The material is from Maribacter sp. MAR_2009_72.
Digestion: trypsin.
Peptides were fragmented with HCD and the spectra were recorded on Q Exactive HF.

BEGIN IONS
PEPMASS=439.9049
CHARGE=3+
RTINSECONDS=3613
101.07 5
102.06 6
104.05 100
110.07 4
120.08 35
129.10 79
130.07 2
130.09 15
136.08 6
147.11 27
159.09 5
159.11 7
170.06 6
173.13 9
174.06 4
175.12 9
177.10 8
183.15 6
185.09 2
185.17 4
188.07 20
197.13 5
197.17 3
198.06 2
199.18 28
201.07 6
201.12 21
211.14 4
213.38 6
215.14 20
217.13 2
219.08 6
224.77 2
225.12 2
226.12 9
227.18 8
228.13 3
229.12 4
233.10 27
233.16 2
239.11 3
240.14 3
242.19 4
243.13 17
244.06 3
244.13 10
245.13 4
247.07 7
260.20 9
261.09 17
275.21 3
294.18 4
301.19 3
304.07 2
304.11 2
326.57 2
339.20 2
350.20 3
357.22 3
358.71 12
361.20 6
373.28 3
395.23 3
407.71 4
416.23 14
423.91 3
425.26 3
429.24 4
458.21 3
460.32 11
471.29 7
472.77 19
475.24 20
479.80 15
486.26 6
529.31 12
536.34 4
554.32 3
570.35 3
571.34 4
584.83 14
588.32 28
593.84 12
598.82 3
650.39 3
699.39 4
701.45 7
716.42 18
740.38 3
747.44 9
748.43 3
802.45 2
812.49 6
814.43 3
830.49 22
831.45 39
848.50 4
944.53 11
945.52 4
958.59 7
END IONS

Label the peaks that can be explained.
  175.12 y1
  361.20 y2
  475.24 y3
  588.32 y4
  716.42 y5
  358.71 y5^2+
  831.45 y6
  416.23 y6^2+
  944.53 y7
  472.77 y7^2+
  529.31 y8^2+
  261.09 b2
  458.21 y3-NH3
  699.39 y5-NH3
  350.20 y5-NH3^2+
  407.71 y6-NH3^2+
  584.83 y9-H2O^2+
  233.10 a2
  357.22 int. LDK
  102.06 Imm-E
  104.05 Imm-M
  159.09 Imm-W

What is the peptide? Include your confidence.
{"MELLDKLNWR": "near certain, 99%"}
Likely co-fragmented peptide: MDIKEIQSLIK (3+, m/z 439.92): y1 147.11, b2 247.07, y2 260.20, y3 373.28, y4 460.32, y6 701.45, y7 830.49, y8 958.59